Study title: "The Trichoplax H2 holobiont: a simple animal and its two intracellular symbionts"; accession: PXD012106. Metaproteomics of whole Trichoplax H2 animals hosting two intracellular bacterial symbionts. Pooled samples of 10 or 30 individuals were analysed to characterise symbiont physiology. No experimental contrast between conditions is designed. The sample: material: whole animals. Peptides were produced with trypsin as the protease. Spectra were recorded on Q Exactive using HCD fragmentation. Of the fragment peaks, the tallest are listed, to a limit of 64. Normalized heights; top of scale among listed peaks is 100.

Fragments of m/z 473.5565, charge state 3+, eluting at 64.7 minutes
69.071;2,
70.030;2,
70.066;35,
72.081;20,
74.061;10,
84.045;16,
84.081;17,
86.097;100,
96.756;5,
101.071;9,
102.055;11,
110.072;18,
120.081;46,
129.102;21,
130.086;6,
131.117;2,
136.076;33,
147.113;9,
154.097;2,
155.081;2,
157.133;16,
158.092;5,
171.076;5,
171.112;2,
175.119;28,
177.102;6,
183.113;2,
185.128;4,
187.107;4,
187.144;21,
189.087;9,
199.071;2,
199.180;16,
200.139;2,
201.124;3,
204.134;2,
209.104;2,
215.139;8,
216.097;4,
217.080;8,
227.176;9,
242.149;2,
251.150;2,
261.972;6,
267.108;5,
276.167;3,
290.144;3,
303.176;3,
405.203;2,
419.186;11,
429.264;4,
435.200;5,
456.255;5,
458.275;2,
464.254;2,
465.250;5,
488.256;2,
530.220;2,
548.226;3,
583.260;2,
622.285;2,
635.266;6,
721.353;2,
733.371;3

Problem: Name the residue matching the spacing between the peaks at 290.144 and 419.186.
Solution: The match is glutamate (E): gap 129.042, residue mass 129.043.

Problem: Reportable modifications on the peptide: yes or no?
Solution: No, nothing to report.

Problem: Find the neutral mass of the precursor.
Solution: 1417.648 Da, found by subtracting 1.00728 from the m/z and multiplying the difference by 3.

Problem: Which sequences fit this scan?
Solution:
#1 IIHESGFSEEDR (confidence 0.99)

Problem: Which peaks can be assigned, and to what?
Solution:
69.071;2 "none",
70.030;2 "none",
70.066;35 "none",
72.081;20 "none",
74.061;10 "none",
84.045;16 "immonium E-H2O",
84.081;17 "none",
86.097;100 "immonium L/I",
96.756;5 "none",
101.071;9 "none",
102.055;11 "immonium E",
110.072;18 "immonium H",
120.081;46 "immonium F",
129.102;21 "none",
130.086;6 "none",
131.117;2 "none",
136.076;33 "none",
147.113;9 "none",
154.097;2 "none",
155.081;2 "none",
157.133;16 "none",
158.092;5 "y1-NH3",
171.076;5 "none",
171.112;2 "none",
175.119;28 "y1",
177.102;6 "none",
183.113;2 "none",
185.128;4 "none",
187.107;4 "none",
187.144;21 "none",
189.087;9 "int(ES-CO)",
199.071;2 "int(ES-H2O)",
199.180;16 "a2",
200.139;2 "none",
201.124;3 "none",
204.134;2 "none",
209.104;2 "none",
215.139;8 "none",
216.097;4 "none",
217.080;8 "int(ES)",
227.176;9 "b2",
242.149;2 "none",
251.150;2 "int(IH)",
261.972;6 "none",
267.108;5 "int(HE)",
276.167;3 "none",
290.144;3 "y2",
303.176;3 "none",
405.203;2 "none",
419.186;11 "y3",
429.264;4 "none",
435.200;5 "none",
456.255;5 "none",
458.275;2 "none",
464.254;2 "none",
465.250;5 "none",
488.256;2 "none",
530.220;2 "y4-H2O",
548.226;3 "y4",
583.260;2 "none",
622.285;2 "none",
635.266;6 "y5",
721.353;2 "none",
733.371;3 "none"

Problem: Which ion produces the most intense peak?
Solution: The peak at m/z 86.097 is assigned to immonium L/I, which represents the immonium ion of leucine or isoleucine.

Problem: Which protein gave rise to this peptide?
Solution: Guanine nucleotide-binding protein G(I) subunit alpha (TRIADDRAFT_50797, B3S739, Trichoplax adhaerens), residues 55 to 66.